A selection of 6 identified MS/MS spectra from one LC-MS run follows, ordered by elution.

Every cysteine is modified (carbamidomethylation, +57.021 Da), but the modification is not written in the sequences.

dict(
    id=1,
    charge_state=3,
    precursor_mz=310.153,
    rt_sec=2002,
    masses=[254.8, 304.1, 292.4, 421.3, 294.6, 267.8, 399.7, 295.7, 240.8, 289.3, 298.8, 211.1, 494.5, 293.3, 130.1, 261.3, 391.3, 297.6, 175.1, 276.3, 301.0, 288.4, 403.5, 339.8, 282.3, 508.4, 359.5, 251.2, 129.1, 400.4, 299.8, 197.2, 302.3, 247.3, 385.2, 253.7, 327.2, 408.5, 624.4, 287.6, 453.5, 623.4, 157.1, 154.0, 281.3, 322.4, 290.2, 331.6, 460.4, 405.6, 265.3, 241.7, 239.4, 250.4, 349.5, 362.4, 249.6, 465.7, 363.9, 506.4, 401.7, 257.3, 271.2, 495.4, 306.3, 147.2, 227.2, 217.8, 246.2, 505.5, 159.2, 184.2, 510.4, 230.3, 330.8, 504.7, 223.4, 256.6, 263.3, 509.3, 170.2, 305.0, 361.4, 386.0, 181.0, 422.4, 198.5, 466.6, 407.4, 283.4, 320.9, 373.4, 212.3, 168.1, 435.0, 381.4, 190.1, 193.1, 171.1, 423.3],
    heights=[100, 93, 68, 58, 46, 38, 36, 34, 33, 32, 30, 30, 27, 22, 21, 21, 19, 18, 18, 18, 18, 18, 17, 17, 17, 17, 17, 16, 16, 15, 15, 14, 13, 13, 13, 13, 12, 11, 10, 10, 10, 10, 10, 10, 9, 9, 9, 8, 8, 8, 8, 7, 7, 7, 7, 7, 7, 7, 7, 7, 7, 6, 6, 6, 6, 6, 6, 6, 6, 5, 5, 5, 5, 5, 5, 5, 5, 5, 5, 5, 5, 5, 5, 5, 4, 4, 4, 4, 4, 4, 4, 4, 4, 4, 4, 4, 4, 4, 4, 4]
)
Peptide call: IHAWDMR (prob. 95%)
Ion assignments: 175.1 [y1], 421.3 [y3], 211.1 [y3²⁺], 339.8 [y5²⁺], 251.2 [b2], 254.8 [b4²⁺], 623.4 [b5], 157.1 [y1-H2O], 159.2 [imm(W)], 422.4 [y3 isotope]

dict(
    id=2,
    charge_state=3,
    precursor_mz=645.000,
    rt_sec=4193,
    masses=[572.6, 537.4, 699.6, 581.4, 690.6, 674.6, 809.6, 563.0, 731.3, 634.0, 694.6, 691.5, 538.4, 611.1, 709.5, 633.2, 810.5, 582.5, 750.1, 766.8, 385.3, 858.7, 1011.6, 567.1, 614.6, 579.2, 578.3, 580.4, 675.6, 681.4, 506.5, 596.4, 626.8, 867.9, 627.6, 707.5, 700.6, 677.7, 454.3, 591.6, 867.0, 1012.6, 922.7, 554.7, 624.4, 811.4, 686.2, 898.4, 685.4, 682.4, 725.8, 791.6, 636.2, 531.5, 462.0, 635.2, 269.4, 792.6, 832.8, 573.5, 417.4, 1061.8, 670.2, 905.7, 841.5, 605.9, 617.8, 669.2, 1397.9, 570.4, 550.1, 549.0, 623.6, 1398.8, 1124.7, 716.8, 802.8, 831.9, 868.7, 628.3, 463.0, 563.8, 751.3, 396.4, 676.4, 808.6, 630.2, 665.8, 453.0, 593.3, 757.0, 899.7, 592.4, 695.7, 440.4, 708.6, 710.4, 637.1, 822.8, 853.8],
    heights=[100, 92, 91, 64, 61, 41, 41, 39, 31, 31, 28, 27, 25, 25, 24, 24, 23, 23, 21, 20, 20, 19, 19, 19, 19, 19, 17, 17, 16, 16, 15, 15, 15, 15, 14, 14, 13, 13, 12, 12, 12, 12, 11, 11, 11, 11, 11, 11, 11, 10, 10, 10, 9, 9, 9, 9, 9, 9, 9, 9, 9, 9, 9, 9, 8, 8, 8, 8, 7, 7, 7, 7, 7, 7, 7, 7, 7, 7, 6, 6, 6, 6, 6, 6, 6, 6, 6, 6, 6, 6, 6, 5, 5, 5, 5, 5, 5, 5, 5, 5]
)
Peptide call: LSPGEWNNLIGATYIER (prob. 90%)
Ion assignments: 417.4 [y3], 681.4 [y5], 809.6 [y7], 462.0 [y8²⁺], 725.8 [y12²⁺], 867.0 [y15²⁺], 670.2 [b6], 898.4 [b8], 1011.6 [b9], 506.5 [b9²⁺], 1124.7 [b10], 563.0 [b10²⁺], 591.6 [b11²⁺], 626.8 [b12²⁺], 677.7 [b13²⁺], 617.8 [b12-H2O²⁺], 810.5 [y7 isotope], 1012.6 [b9 isotope]

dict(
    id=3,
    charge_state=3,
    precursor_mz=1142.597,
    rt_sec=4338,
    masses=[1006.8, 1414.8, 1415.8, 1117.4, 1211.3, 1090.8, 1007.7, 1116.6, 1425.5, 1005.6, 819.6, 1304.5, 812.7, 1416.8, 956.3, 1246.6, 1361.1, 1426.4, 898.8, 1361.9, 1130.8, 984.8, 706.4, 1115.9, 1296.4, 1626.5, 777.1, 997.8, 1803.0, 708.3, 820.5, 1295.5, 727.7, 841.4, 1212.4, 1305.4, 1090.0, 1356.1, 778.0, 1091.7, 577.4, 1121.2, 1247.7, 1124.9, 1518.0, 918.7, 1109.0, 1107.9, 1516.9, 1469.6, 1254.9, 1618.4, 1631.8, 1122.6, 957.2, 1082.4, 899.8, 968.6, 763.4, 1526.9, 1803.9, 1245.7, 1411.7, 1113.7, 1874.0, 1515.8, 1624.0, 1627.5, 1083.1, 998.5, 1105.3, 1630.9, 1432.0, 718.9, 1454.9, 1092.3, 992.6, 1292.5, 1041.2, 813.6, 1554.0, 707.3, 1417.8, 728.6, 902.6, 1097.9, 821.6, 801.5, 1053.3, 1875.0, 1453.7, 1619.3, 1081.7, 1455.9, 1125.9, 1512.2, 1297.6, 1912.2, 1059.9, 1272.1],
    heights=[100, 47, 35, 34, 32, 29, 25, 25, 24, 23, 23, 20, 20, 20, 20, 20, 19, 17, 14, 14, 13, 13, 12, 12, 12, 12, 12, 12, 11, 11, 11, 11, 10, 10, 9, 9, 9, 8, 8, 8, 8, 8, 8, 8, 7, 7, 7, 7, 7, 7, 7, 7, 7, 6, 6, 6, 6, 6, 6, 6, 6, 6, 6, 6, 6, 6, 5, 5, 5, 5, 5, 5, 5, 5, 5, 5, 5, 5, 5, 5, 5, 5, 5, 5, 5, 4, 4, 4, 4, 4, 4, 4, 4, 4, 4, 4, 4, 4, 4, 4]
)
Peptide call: VPAHISLLHVEQEVAGDDTPALQSVLESDTVR (prob. 90%)
Ion assignments: 577.4 [y5], 706.4 [y6], 819.6 [y7], 1005.6 [y9], 1246.6 [y11], 1414.8 [y13], 1515.8 [y14], 1630.9 [y15], 1803.0 [y17], 1874.0 [y18], 1115.9 [y21²⁺], 1454.9 [y27²⁺], 968.6 [b9], 777.1 [b14²⁺], 1624.0 [b15], 812.7 [b15²⁺], 841.4 [b16²⁺], 898.8 [b17²⁺], 956.3 [b18²⁺], 1006.8 [b19²⁺], 1090.8 [b21²⁺], 1211.3 [b23²⁺], 1254.9 [b24²⁺], 1304.5 [b25²⁺], 1361.1 [b26²⁺], 1425.5 [b27²⁺], 1626.5 [b31²⁺], 801.5 [y7-H2O], 1116.6 [y10-NH3], 727.7 [b13²⁺ or b21³⁺], 707.3 [y6 isotope], 820.5 [y7 isotope], 1247.7 [y11 isotope], 1415.8 [y13 isotope], 1631.8 [y15 isotope], 1803.9 [y17 isotope], 1875.0 [y18 isotope]

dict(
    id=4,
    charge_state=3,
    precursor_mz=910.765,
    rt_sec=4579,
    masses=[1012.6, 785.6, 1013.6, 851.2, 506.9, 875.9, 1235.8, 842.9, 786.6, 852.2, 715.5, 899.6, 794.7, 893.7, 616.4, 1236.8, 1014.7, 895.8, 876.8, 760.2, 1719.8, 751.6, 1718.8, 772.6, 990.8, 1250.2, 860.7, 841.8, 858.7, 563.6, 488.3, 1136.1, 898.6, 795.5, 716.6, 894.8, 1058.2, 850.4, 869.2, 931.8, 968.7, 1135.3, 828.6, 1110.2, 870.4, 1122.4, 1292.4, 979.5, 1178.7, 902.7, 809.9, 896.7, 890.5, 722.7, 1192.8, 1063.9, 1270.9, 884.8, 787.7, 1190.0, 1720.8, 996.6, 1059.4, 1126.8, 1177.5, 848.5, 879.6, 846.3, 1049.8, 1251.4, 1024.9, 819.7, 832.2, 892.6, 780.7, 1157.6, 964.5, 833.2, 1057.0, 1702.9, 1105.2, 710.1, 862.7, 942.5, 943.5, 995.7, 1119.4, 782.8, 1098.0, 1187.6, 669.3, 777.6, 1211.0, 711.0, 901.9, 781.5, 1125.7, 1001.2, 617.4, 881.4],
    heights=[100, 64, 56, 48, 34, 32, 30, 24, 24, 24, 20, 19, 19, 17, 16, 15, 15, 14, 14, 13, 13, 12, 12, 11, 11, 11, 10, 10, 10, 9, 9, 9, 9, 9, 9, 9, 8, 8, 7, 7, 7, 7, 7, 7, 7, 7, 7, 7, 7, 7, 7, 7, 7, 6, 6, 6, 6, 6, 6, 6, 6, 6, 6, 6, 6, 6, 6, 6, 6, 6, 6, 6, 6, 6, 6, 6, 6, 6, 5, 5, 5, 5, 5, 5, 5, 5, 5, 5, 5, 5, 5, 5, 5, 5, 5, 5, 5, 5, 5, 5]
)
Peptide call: DACFTSLM[Oxidation]NTLM[Oxidation]TSLPSLVQQQGR (prob. 99%)
Ion assignments: 488.3 [y4], 616.4 [y5], 715.5 [y6], 828.6 [y7], 1012.6 [y9], 506.9 [y9²⁺], 1125.7 [y10], 563.6 [y10²⁺], 968.7 [y17²⁺], 1192.8 [y21²⁺], 942.5 [b8], 1157.6 [b10], 760.2 [b13²⁺], 1718.8 [b15], 1058.2 [b19²⁺], 1250.2 [b22²⁺], 898.6 [y8-NH3], 794.7 [b14-H2O²⁺], 851.2 [b15-H2O²⁺], 899.6 [b16-H2O²⁺], 617.4 [y5 isotope], 716.6 [y6 isotope], 1013.6 [y9 isotope], 1719.8 [b15 isotope]

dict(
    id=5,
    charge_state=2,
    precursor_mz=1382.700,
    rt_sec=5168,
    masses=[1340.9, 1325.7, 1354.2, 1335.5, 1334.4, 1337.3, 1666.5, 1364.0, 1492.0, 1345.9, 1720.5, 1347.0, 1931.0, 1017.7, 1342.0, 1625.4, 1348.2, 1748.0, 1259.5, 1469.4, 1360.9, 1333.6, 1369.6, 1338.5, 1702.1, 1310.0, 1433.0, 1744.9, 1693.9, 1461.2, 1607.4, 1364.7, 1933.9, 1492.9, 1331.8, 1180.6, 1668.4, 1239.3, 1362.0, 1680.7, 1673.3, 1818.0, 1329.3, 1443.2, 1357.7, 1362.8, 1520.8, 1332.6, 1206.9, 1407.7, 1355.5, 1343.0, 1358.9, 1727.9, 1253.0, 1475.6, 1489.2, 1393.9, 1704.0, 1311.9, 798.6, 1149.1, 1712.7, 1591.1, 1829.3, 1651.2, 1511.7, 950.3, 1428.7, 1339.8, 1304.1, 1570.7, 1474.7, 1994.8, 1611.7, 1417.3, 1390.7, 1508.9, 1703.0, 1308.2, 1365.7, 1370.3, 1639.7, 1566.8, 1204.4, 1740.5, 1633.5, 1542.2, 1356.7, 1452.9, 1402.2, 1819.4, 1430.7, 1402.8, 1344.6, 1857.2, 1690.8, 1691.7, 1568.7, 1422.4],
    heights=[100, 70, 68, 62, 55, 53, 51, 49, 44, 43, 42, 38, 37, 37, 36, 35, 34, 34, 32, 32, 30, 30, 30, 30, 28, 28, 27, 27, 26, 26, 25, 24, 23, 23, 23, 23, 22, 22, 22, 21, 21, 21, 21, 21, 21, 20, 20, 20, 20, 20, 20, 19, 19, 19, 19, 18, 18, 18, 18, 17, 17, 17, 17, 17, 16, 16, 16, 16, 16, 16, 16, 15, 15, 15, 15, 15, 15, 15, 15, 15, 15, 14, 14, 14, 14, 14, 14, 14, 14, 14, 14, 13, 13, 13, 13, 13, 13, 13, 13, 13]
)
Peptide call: SVTLSCSVGGDPLPTLYWDVGNLVSK (prob. 90%)
Ion assignments: 1017.7 [y9], 1180.6 [y10], 1492.0 [y13], 1702.1 [y15], 1931.0 [y18], 1239.3 [y23²⁺], 1748.0 [b17], 1933.9 [b18], 1566.8 [b16-H2O], 1492.9 [y13 isotope], 1703.0 [y15 isotope]

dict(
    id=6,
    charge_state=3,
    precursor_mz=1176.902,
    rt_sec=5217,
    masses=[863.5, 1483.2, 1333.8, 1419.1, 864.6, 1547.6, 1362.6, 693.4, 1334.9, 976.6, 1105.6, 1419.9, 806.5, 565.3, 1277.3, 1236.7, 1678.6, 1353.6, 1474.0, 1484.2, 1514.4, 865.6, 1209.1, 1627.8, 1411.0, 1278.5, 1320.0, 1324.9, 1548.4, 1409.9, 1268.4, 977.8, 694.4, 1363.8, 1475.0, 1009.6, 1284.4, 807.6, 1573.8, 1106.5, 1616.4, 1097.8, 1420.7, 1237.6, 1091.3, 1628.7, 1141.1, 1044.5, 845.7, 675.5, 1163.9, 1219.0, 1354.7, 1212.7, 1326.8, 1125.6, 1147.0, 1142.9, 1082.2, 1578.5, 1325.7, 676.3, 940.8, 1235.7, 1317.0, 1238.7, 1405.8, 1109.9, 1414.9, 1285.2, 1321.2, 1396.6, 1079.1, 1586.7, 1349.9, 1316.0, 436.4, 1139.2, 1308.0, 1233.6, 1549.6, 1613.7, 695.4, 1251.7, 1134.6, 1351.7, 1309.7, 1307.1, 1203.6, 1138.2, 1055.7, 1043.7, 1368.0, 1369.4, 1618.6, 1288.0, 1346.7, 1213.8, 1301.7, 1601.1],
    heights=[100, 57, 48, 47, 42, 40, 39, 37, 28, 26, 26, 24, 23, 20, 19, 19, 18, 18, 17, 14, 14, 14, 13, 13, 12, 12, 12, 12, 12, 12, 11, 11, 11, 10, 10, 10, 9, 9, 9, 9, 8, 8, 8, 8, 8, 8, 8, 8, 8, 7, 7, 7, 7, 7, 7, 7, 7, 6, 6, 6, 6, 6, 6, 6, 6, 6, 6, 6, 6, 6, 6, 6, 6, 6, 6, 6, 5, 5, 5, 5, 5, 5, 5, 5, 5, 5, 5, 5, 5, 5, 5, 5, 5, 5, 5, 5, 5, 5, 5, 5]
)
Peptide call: LALEETGTEVKEDVVTACYALMELGIQECTR (prob. 90%)
Ion assignments: 436.4 [y3], 565.3 [y4], 693.4 [y5], 806.5 [y6], 863.5 [y7], 976.6 [y8], 1105.6 [y9], 1236.7 [y10], 1420.7 [y12], 1616.4 [y28²⁺], 1043.7 [b10], 1212.7 [b22²⁺], 1277.3 [b23²⁺], 1333.8 [b24²⁺], 1362.6 [b25²⁺], 1419.1 [b26²⁺], 1547.6 [b28²⁺], 1284.4 [y22-H2O²⁺], 1268.4 [b23-H2O²⁺], 1324.9 [b24-H2O²⁺], 1409.9 [b26-H2O²⁺], 1474.0 [b27-H2O²⁺], 694.4 [y5 isotope], 864.6 [y7 isotope], 977.8 [y8 isotope], 1106.5 [y9 isotope], 1237.6 [y10 isotope]

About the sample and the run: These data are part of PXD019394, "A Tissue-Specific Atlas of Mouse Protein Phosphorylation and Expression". Sample: Mus musculus. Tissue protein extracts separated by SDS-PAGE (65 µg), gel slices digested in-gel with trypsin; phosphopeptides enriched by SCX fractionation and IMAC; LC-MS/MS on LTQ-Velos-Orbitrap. Sample conditions: run type: fraction series; material: brain; extract: whole proteome, in-gel tryptic digest; fraction: 6. The protein sample was treated with trypsin for digestion. Dissociation method: CID. Low-resolution MS/MS; allow 0.5 m/z on fragment masses.